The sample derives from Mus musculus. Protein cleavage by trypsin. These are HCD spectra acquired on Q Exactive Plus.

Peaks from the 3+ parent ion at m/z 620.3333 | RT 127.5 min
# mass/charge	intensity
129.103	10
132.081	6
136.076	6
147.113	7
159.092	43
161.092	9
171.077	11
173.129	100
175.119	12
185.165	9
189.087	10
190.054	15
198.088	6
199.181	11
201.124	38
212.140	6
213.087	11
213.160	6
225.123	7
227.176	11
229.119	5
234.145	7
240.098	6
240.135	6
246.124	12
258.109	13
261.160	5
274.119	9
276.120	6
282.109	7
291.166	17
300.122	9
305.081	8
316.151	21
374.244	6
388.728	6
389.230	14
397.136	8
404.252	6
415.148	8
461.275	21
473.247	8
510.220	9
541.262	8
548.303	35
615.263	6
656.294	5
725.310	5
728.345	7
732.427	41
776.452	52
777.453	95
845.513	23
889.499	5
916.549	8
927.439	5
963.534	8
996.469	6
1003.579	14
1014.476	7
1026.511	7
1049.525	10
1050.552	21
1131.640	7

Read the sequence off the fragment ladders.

Precursor m/z = 620.3333, charge = 3+, neutral mass = 1857.978 Da.

Series: y; read from: C-terminus; start: water plus a proton (19.018):
y1 147.113: +128.095 = K
y2 234.145: +87.032 = S
y3 291.166: +57.021 = G
y4 404.252: +113.086 = L/I
y5 461.275: +57.023 = G
y6 548.303: +87.028 = S
y8 732.427: +184.124 = possibly A + L/I (order not shown)
y9 845.513: +113.086 = L/I
y10 916.549: +71.036 = A
y11 1003.579: +87.030 = S
y12 1131.640: +128.061 = Q
Remainder from the last y ion to MH+: 727.35 = a gap, left open

With a proton (1.007) as the starting point, the b ladder from the N-terminus reads:
b2 201.124: +200.117 = possibly L/I + S, or T + V (order not shown)
b3 316.151: +115.027 = D
b? 615.263: +299.112 = a gap, left open
b? 728.345: +113.082 = L/I
b? 1014.476: +286.131 = a gap, left open

These steps get as far as {200.117}D{299.112}LQSAL{184.124}SGLGSK, leaving the gaps open. Read L as L or I.

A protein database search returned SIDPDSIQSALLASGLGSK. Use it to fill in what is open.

The gap of 200.117 is SI, calculated 200.116.
The gap of 299.112 is PDS, calculated 299.112.
The gap of 184.124 is LA, calculated 184.121.
Its calculated mass is 1857.968 Da, and the precursor gives 1857.978.

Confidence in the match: confident, 99%
Peaks accounted for:
  173.129 a2
  732.427 y8
  201.124 b2
  548.303 y6
  845.513 y9
  316.151 b3
  461.275 y5
  291.166 y3
  1003.579 y11
  199.181 int(LL-CO)
  213.087 int(DP)
  227.176 int(LL)
  129.103 y1-H2O
  510.220 b5-H2O
  300.122 int(PDS)
  916.549 y10
  541.262 int(PDSIQ)
  415.148 int(DPDS)
  1131.640 y12
  234.145 y2
  1014.476 b10
  147.113 y1
  282.109 int(PDS-H2O)
  728.345 b7
  615.263 b6
  404.252 y4
  996.469 b10-H2O
  229.119 int(ID)